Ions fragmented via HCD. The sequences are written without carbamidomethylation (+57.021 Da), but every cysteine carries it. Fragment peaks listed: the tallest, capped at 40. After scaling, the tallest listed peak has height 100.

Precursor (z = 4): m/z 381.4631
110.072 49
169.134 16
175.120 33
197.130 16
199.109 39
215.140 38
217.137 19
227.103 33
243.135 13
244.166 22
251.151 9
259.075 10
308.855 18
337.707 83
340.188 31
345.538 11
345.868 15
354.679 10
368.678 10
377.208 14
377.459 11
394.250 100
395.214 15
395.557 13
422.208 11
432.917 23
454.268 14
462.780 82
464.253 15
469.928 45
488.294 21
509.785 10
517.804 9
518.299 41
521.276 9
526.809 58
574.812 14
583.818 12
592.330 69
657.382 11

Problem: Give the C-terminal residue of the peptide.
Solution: Residue: arginine (R).

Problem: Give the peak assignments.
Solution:
175.120  y1
337.707  y6²⁺
394.250  y7²⁺
462.780  y8²⁺
308.855  y8³⁺
526.809  y9²⁺
592.330  y10²⁺
432.917  y11³⁺
227.103  b2
340.188  b3
368.678  b6²⁺
657.382  y6-NH3
454.268  y8-NH3²⁺
517.804  y9-H2O²⁺
518.299  y9-NH3²⁺
583.818  y10-NH3²⁺
199.109  a2
377.208  p-NH3⁴⁺
215.140  internal EL-CO
243.135  internal EL
251.151  internal HL
110.072  Imm-H
377.459  p-NH3⁴⁺ 13C

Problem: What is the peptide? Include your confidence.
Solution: PELMQHLGASKRR [0.99]

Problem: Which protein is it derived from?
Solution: GTP cyclohydrolase 1 feedback regulatory protein (GCHFR, P30047), residues 26 to 38.

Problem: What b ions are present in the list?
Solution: b2, b3 and b6.

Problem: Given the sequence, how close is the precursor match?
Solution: The computed m/z is 381.4622; the error is therefore +2.3 ppm.

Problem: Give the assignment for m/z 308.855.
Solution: Identity of m/z 308.855: y8³⁺ - the last 8 residues (HLGASKRR), charge 3+.